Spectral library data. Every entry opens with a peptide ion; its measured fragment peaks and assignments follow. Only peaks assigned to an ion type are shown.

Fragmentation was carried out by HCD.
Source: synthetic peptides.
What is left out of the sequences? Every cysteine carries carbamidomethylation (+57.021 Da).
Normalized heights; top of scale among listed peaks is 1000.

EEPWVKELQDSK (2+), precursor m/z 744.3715
615.329 1000 y10²⁺
735.366 485 parent-H2O²⁺
847.450 172 y7
234.145 161 y2
946.521 118 y8
1229.650 101 y10
129.102 80 y1-H2O
284.138 76 int(PW)
719.355 67 y6
259.092 65 b2
679.850 55 y11²⁺
231.097 54 a2
1254.601 53 b10
670.845 50 y11-H2O²⁺
606.822 44 y10-H2O²⁺ iso1
1132.593 40 y9
383.208 40 int(PWV)
606.323 37 y10-H2O²⁺
641.291 35 b5
256.145 34 int(PW-CO)
349.172 33 y3
241.082 31 b2-H2O
590.315 30 y5
566.803 24 y9²⁺
147.113 24 y1
477.230 22 y4
524.213 21 b4-H2O
1236.587 17 b10-H2O
356.145 16 b3
898.429 15 b7
623.280 13 b5-H2O
701.346 13 y6-H2O
216.133 12 y2-H2O
1011.509 12 b8
880.423 12 b7-H2O
338.134 12 b3-H2O
753.433 11 int(PWVKEL)
130.086 11 y1-NH3
1139.567 10 b9
Estimated confidence: 0.99

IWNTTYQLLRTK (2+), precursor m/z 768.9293
1237.689 1000 y10
272.175 541 a2
921.550 501 y7
159.092 488 imm W
1022.598 475 y8
1123.646 458 y9
300.170 434 b2
758.488 316 y6
1220.667 286 y10-NH3
630.429 263 y5
404.261 197 y3
517.345 191 y4
301.129 181 int(WN)
216.098 105 int(NT)
1219.680 94 y10-H2O
414.212 89 b3
1423.768 89 y11
129.102 85 y1-H2O
136.076 85 imm Y
1005.573 74 y8-NH3
741.465 71 y6-NH3
904.523 66 y7-NH3
500.318 62 y4-NH3
1106.625 60 y9-NH3
292.129 58 int(YQ)
712.388 56 y11²⁺
703.871 52 y11-NH3²⁺
393.177 51 int(TYQ)
619.346 51 y10²⁺
387.237 51 y3-NH3
248.160 50 y2
402.177 48 int(WNT)
147.113 46 y1
613.408 45 y5-NH3
384.168 40 int(WNT-H2O)
1004.587 37 y8-H2O
1406.738 34 y11-NH3
188.103 33 int(NT-CO)
Estimated confidence: 0.99